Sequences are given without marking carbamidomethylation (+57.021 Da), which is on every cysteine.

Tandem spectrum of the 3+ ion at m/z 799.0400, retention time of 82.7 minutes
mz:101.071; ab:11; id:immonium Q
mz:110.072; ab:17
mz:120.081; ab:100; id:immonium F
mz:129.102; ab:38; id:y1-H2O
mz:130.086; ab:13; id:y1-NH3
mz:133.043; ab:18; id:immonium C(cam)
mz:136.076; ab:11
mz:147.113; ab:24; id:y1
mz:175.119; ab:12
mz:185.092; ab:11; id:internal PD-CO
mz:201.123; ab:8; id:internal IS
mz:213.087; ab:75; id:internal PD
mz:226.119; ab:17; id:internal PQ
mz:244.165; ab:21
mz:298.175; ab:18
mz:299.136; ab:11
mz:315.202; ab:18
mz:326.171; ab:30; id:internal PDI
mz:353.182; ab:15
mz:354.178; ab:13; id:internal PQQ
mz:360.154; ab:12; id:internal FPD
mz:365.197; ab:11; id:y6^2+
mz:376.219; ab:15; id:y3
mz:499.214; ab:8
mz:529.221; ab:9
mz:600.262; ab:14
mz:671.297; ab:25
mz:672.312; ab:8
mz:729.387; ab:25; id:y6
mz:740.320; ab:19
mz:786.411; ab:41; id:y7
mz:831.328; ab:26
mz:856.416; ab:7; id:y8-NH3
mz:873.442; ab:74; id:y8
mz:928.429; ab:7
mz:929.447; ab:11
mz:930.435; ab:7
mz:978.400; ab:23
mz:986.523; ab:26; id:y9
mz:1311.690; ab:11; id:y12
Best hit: (ac)-M(ox)TSQEAACFPDIISGPQQTQK (high, 90%)
Molecular formula: C100H159N27O37S2; Monoisotopic mass: 2394.0832 Da; Intensity explained: 67%; Bond coverage: 7 of 20; Protein: Lysine-specific histone demethylase 1A (KDM1A, O60341); Position in protein: 188-208; Species: Homo sapiens; Order not shown by the fragments: M1-F9, P10-I12, P16-Q18, T19-Q20

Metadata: Taxonomy: Homo sapiens. Sample conditions: material: peripheral blood mononuclear cells; treatment: inflammatory stimulation; extract: nuclear proteins; method: Q Exactive LC-MS/MS. Digestion: trypsin. Fragmentation type: HCD.